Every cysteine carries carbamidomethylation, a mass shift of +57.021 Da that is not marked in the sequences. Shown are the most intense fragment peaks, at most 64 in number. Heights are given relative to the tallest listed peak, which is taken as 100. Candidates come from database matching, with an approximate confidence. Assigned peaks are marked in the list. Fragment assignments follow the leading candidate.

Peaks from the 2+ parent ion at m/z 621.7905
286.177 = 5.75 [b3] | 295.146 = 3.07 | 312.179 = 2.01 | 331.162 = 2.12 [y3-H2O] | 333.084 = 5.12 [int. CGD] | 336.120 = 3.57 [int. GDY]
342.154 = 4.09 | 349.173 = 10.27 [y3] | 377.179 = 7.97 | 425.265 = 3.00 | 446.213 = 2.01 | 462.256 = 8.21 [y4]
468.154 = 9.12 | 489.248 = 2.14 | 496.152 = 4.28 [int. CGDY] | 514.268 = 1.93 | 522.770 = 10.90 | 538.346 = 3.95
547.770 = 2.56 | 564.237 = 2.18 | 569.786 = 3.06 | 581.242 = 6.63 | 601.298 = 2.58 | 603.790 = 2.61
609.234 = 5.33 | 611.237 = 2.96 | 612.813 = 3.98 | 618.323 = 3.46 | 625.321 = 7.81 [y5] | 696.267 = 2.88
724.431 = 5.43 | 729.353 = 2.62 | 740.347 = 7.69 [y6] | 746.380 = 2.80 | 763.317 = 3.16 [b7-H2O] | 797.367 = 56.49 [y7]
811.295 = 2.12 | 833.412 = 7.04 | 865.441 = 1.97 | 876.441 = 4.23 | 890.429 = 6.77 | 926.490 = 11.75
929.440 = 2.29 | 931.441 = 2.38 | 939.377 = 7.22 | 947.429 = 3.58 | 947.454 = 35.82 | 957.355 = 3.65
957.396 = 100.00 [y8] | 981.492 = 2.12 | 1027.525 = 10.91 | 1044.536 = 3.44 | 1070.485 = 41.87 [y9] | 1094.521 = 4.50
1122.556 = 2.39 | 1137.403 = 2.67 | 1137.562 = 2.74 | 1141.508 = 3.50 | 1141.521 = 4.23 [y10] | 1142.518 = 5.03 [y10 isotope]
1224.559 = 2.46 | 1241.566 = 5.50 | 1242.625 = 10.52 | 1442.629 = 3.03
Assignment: TAICGDYISDK (50%); or TAICGDYLSDK (50%)
Neutral mass: 1241.566 Da

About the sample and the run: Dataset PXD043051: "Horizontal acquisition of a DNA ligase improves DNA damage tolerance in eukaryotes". The sample was obtained from Adineta vaga. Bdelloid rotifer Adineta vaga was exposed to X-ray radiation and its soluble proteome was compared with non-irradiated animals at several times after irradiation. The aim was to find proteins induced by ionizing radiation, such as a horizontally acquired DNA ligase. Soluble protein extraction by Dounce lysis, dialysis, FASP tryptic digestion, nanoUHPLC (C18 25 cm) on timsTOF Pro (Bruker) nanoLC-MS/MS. The sample: material: whole animal soluble protein extract. Enzyme: trypsin. Spectra from timsTOF Pro.